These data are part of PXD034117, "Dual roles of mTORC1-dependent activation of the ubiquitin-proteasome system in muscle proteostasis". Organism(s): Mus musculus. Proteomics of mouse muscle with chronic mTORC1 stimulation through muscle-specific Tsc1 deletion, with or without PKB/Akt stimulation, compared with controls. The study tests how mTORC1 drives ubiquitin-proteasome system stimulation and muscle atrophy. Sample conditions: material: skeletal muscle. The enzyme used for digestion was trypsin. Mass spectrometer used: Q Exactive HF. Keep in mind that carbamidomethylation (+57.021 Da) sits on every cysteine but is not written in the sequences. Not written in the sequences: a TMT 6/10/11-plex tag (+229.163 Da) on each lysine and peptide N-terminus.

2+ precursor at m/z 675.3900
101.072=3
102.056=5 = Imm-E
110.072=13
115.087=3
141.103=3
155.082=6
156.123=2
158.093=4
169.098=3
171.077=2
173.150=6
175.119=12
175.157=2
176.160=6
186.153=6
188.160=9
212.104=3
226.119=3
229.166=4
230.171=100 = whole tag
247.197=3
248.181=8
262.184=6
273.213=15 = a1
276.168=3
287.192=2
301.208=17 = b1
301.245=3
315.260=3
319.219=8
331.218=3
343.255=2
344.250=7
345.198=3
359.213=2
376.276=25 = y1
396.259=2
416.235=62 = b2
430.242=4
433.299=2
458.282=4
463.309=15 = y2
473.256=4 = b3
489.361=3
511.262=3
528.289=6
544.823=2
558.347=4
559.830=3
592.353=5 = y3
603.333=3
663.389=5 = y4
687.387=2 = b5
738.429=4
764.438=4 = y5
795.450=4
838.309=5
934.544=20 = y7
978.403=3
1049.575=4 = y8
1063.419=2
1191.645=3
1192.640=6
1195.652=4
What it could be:
  AN[+0.9840]GLTAESK - confident
PTMs: deamidation on N2; Formula: C52[13C]8H102N12[15N]2O20; Share of listed intensity explained: 58%; Stretches of unproven order: none